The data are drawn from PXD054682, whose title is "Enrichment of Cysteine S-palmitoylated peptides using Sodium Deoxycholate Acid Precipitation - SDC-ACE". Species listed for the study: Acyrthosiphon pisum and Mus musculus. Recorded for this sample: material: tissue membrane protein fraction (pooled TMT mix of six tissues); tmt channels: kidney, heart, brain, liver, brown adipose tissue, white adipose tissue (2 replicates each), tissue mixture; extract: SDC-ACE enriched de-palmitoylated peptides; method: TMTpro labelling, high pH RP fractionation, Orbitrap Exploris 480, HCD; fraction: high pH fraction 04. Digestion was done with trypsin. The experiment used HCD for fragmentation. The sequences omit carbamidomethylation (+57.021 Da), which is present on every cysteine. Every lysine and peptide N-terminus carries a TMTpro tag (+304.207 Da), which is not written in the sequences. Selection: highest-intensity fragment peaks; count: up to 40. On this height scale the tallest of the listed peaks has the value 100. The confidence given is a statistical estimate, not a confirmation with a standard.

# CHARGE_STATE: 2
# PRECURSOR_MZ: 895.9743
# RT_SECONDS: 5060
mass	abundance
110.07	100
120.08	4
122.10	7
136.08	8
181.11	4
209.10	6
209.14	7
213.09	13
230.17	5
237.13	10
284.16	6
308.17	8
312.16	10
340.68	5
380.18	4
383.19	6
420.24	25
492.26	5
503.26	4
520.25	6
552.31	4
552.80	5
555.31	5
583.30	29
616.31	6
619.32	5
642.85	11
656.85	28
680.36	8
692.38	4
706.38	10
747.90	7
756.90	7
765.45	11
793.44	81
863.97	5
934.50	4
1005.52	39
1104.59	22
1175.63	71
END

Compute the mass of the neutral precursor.
Mass (neutral) 1789.934 Da, computed as (m/z − 1.00728) × 2.

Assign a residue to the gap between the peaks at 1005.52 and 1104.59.
Gap of 99.07 observed, consistent with residue mass 99.07 for valine (V).

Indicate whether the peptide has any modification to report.
Yes - oxidation on M12.

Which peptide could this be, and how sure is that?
{"DYPLPDVAHVTM[+15.9949]L": "99%"}

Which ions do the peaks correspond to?
m/z 380.18: y3
m/z 616.31: y5
m/z 420.24: b1
m/z 583.30: b2
m/z 680.36: b3
m/z 793.44: b4
m/z 1005.52: b6
m/z 1104.59: b7
m/z 1175.63: b8
m/z 656.85: b9^2
m/z 706.38: b10^2
m/z 756.90: b11^2
m/z 552.31: y5-CH4SO
m/z 934.50: y9-CH4SO
m/z 747.90: b11-H2O^2
m/z 555.31: a2
m/z 765.45: a4
m/z 863.97: parent-CH4SO^2
m/z 181.11: internal-AH-CO
m/z 209.10: internal-AH
m/z 209.14: internal-HV-CO
m/z 213.09: internal-PD
m/z 237.13: internal-HV
m/z 308.17: internal-VAH
m/z 312.16: internal-PDV
m/z 383.19: internal-PDVA
m/z 520.25: internal-PDVAH
m/z 619.32: internal-PDVAHV
m/z 110.07: immonium H
m/z 136.08: immonium Y

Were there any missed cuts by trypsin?
Count: 0.

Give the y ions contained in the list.
y3 and y5.

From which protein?
Cytochrome c oxidase subunit 4 isoform 1, mitochondrial (Cox4i1, P19783, Mus musculus), residues 43 to 55.

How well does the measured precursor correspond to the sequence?
The calculated m/z is 895.9695, so the error is +5.3 ppm.